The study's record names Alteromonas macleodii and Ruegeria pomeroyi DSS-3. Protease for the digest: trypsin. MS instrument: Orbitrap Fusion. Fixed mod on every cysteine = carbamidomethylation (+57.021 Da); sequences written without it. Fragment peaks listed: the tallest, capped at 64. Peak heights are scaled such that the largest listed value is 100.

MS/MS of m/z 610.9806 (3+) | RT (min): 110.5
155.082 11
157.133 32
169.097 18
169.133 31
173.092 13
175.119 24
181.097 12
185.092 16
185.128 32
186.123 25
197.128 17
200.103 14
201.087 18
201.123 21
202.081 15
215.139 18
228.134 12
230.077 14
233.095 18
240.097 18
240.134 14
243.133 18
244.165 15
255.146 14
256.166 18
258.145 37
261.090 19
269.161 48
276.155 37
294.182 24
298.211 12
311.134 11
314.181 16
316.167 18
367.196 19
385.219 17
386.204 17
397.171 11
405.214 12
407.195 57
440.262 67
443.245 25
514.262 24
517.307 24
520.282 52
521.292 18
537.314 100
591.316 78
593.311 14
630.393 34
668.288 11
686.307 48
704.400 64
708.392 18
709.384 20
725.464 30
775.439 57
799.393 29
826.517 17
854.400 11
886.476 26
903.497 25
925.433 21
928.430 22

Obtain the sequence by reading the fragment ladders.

Precursor record: m/z 610.9806 | charge 3+ | neutral mass 1829.920 Da.

Beginning at water plus a proton (19.018), read the y ions from the C-terminus:
y2 276.155: +257.137 = a gap that could be E + K, or R + T
y3 407.195: +131.040 = M
y4 520.282: +113.087 = L/I
y5 591.316: +71.034 = A
y6 704.400: +113.084 = L/I
y7 775.439: +71.039 = A
y8 903.497: +128.058 = Q
How far from the last y ion to MH+? 927.43 = a gap, not read here

Stepping through the b ions from the N-terminus, beginning from a proton (1.007):
b2 186.123: +185.116 = a gap that could be G + K
b3 314.181: +128.058 = Q
b4 385.219: +71.038 = A
b5 514.262: +129.043 = E
b7 686.307: +172.045 = a gap that could be D + G
b8 799.393: +113.086 = L/I
b9 928.430: +129.037 = E

Partial sequence: {185.116}QAE{172.045}LEQALALM{257.137}. Mass does not tell L from I, so L stands for either.

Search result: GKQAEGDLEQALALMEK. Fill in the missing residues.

The gap of 185.116 is GK, calculated 185.116.
The gap of 172.045 is GD, calculated 172.048.
The gap of 257.137 is EK, calculated 257.138.
Calculated mass 1829.919 Da; observed 1829.920 Da.

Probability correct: 99%
Peaks accounted for:
internal AL-CO	157.133
b2-NH3+	169.097
internal AE-CO	173.092
internal AL	185.128
b2+	186.123
internal QA	200.103
internal AE	201.087
internal LE-CO	215.139
internal ME-CO	233.095
internal LE	243.133
internal ALA	256.166
y2-H2O+	258.145
internal ME	261.090
y2+	276.155
internal LAL	298.211
b3+	314.181
internal ALM	316.167
b4+	385.219
y3+	407.195
y8-H2O++	443.245
b5+	514.262
y4+	520.282
y5+	591.316
b7+	686.307
y6+	704.400
y7+	775.439
b8+	799.393
y8-NH3+	886.476
y8+	903.497
b9+	928.430